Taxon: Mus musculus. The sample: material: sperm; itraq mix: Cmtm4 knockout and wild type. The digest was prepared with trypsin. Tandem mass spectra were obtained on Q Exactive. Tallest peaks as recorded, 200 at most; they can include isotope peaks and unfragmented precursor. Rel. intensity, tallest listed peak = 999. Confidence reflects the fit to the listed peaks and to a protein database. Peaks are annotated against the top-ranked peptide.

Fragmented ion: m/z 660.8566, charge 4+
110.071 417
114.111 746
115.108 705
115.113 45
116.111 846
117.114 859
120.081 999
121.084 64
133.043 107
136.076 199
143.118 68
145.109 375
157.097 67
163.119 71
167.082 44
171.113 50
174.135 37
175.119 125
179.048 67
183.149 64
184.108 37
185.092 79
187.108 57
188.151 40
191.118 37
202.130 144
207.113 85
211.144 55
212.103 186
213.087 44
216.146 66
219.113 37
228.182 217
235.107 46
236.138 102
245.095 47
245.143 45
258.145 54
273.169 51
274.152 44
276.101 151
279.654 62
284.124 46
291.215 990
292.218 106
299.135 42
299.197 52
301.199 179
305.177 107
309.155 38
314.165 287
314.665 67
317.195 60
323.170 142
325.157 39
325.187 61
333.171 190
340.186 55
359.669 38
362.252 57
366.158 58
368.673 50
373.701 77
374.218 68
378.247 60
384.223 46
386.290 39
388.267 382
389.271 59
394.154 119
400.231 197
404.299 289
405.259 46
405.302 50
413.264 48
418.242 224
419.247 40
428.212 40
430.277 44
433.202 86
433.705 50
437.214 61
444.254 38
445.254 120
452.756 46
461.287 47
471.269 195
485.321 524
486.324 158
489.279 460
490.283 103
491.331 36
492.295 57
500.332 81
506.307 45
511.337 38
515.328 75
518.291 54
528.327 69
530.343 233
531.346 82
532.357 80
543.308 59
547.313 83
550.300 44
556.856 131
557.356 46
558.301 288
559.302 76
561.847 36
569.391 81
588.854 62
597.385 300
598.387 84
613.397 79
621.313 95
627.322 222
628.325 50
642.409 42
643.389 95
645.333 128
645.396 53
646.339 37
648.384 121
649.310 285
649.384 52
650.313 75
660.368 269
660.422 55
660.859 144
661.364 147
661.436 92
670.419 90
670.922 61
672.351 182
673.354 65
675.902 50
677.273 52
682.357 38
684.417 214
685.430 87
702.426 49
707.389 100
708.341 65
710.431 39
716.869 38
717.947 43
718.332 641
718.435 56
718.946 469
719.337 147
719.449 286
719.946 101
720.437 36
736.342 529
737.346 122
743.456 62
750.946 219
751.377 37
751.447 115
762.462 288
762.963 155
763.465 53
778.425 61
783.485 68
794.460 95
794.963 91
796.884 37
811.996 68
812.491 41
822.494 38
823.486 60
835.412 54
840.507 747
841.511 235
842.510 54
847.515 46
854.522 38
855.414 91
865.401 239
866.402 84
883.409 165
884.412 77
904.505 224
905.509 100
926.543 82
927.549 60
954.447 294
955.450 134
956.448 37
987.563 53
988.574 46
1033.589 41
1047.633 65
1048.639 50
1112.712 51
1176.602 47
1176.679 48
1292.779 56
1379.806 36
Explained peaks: y_1+ 291.22, y_2+ 404.30, y_3+ 532.36, y_6+ 904.51, y_6++ 452.76, y_7++ 588.85, y_8++ 645.40, y_10++ 750.95, y_11++ 794.46, b_1+ 216.15, b_2+ 317.20, b_3+ 418.24, b_4+ 489.28, b_5+ 649.31, b_6+ 736.34, b_7+ 883.41, b_8+ 954.45, y_2-H2O+ 386.29, y_3-NH3+ 515.33, y_4-H2O+ 642.41, y_4-NH3+ 643.39, y_5-CH4SO+ 743.46, y_6-CH4SO+ 840.51, y_7-CH4SO++ 556.86, y_8-CH4SO++ 613.40, y_10-CH4SO++ 718.95, y_11-CH4SO++ 762.46, y_15-H2O++ 987.56, b_3-H2O+ 400.23, b_4-H2O+ 471.27, b_6-H2O+ 718.33, b_7-H2O+ 865.40, a_1+ 188.15, a_4+ 461.29, a_5+ 621.31, a_7+ 855.41, prec++++ 660.86, AVS internal 258.15, SPN internal 299.14, PNL internal 325.19, NLK[+144.1021] internal 500.33, PNLK[+144.1021] internal 597.39, imm F 120.08, imm C(cam) 133.04, tag ion 145.11, reporter ion 114.11, reporter ion 115.11, reporter ion 115.11, reporter ion 116.11, reporter ion 117.11, imm F M+1 121.08, y_1+ M+1 292.22, y_2+ M+1 405.30, b_3+ M+1 419.25, b_4+ M+1 490.28, y_7-CH4SO++ M+1 557.36, PNLK[+144.1021] internal M+1 598.39, b_5+ M+1 650.31, b_6-H2O+ M+1 719.34, y_10-CH4SO++ M+1 719.45, y_10-CH4SO++ M+2 719.95, b_6+ M+1 737.35, y_10++ M+1 751.45, y_11-CH4SO++ M+1 762.96, y_11-CH4SO++ M+2 763.47, y_11++ M+1 794.96, y_6-CH4SO+ M+1 841.51, y_6-CH4SO+ M+2 842.51, b_7-H2O+ M+1 866.40, b_7+ M+1 884.41, y_6+ M+1 905.51, b_8+ M+1 955.45, b_8+ M+2 956.45
Top candidate: [+144.1021]-ATTAC[+57.0215]SFAVSPNLK[+144.1021]PM[+15.9949]QQIK[+144.1021] (confidence 99%)
Mods: an iTRAQ 4-plex tag on the N-terminus, carbamidomethylation on C5, an iTRAQ 4-plex tag on K14, oxidation on M16 and an iTRAQ 4-plex tag on K20
Formula: C107[13C]9H194N29[15N]3O33S2
Measured neutral mass: 2639.397 Da
Order not shown by the fragments: P11-N12, P15-Q17